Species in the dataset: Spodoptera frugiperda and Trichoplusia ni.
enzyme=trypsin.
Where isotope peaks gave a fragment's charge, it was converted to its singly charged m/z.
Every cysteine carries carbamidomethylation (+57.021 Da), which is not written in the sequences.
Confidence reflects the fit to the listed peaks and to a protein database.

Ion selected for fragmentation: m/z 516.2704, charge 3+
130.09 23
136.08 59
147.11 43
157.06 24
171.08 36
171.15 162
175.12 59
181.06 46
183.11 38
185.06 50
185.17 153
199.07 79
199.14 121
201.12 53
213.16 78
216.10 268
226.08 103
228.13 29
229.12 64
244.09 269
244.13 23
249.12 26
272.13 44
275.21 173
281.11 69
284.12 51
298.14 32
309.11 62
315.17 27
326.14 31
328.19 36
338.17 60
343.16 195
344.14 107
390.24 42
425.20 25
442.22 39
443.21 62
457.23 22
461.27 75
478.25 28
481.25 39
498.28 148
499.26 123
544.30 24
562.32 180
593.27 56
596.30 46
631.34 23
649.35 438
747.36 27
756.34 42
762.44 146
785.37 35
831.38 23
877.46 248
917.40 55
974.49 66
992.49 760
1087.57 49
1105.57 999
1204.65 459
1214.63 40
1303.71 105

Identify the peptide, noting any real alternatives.
NEVVLDDLSTADKK, 99%

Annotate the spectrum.
147.11 = y_1, 275.21 = y_2, 390.24 = y_3, 461.27 = y_4, 562.32 = y_5, 649.35 = y_6, 762.44 = y_7, 877.46 = y_8, 992.49 = y_9, 1105.57 = y_10, 1204.65 = y_11, 1303.71 = y_12, 244.09 = b_2, 343.16 = b_3, 785.37 = b_7, 130.09 = y_1-NH3, 631.34 = y_6-H2O, 974.49 = y_9-H2O, 1087.57 = y_10-H2O, 226.08 = b_2-H2O, 326.14 = b_3-NH3, 425.20 = b_4-NH3, 216.10 = a_2, 315.17 = a_3, 171.15 = internal VV-CO, 183.11 = internal LS-H2O, 185.17 = internal VL-CO, 199.14 = internal VV, 201.12 = internal LS, 213.16 = internal VL, 229.12 = internal EV, 244.13 = internal DK, 328.19 = internal EVV, 344.14 = internal LDD, 443.21 = internal VLDD, 457.23 = internal LDDL

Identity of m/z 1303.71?
The signal at m/z 1303.71 corresponds to y_12, namely the last 12 residues (VVLDDLSTADKK), charge 1+.

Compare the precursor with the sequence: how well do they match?
Theoretical m/z 516.2701; mass error +0.5 ppm.